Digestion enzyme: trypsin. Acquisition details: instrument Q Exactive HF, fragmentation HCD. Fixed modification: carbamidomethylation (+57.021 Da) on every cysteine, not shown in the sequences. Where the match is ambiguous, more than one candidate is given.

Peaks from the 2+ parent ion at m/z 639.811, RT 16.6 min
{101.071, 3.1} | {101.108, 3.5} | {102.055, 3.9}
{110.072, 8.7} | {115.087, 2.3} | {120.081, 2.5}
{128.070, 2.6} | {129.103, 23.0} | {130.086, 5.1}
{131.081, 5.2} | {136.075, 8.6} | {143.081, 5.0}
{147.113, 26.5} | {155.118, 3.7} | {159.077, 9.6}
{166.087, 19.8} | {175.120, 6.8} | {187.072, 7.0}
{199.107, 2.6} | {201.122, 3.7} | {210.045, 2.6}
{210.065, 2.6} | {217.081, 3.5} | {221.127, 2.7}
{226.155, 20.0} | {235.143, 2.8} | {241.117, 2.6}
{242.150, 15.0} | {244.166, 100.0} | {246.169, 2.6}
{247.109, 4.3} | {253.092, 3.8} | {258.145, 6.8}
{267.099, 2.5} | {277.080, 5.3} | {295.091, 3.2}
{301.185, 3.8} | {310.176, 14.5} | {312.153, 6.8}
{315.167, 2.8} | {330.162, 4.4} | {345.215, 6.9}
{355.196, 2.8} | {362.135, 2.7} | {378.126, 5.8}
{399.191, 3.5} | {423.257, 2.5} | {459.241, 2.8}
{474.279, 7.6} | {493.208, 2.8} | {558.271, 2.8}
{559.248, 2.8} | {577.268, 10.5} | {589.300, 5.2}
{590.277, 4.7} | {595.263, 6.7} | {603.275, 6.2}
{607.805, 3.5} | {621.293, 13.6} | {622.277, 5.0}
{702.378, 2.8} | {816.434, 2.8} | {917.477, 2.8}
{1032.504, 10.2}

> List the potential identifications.
VM[Oxidation]N[Deamidated]TNIDGNRK 99%

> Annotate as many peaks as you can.
m/z 147.11: y(1)
m/z 474.28: y(4)
m/z 589.30: y(5)
m/z 702.38: y(6)
m/z 816.43: y(7)
m/z 917.48: y(8)
m/z 459.24: y(8)^2
m/z 1032.50: y(9)
m/z 590.28: y(10)^2
m/z 247.11: b(2)
m/z 362.14: b(3)
m/z 129.10: y(1)-H2O
m/z 130.09: y(1)-NH3
m/z 558.27: y(10)-CH4SO^2
m/z 607.81: precursor-CH4SO^2
m/z 101.11: imm(K)

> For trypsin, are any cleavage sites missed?
1; cleavage was missed after R10.

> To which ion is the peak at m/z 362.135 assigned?
m/z 362.135 is assigned as b(3), that is, the first 3 residues (VMN), charge 1+.